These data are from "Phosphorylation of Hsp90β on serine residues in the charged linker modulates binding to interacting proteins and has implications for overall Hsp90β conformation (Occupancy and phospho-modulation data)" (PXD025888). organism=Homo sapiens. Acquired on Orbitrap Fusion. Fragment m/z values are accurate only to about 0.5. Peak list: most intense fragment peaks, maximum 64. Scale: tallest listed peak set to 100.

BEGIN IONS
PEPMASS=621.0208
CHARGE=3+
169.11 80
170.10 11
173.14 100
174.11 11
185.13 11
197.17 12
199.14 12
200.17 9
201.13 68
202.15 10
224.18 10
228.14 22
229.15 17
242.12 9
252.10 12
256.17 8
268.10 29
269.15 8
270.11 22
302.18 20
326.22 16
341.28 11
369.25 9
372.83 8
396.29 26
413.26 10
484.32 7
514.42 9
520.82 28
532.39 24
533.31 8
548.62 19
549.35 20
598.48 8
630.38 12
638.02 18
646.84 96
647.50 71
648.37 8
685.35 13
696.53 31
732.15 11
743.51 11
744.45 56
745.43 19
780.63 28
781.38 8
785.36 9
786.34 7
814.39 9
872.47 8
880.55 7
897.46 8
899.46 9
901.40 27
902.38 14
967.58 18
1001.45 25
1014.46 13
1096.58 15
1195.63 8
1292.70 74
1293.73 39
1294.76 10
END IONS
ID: SLTPAVPVESK(+8.01)PDK(+8.01)PSGK(+8.01) (confidence 0.99)
Mods: a heavy SILAC label on K11, a heavy SILAC label on K14 and a heavy SILAC label on K18; Calculated mass: 1860.0419 Da; Precursor error: -0.7 ppm; Share of listed intensity explained: 53%; Bond coverage: 12 of 17; Observed mass: 1860.041 Da; Residues the ladder does not order: S1-L2, P12-D13, P15-K18
Assignments: 396.29 is y4 | 532.39 is y5 | 744.45 is y7 | 372.83 is y7²⁺ | 880.55 is y8 | 967.58 is y9 | 484.32 is y9²⁺ | 1096.58 is y10 | 1195.63 is y11 | 598.48 is y11²⁺ | 1292.70 is y12 | 646.84 is y12²⁺ | 696.53 is y13²⁺ | 732.15 is y14²⁺ | 780.63 is y15²⁺ | 520.82 is y15³⁺ | 201.13 is b2 | 302.18 is b3 | 630.38 is y6-NH3 | 638.02 is y12-H2O²⁺ | 173.14 is a2 | 533.31 is y5 isotope | 745.43 is y7 isotope | 1293.73 is y12 isotope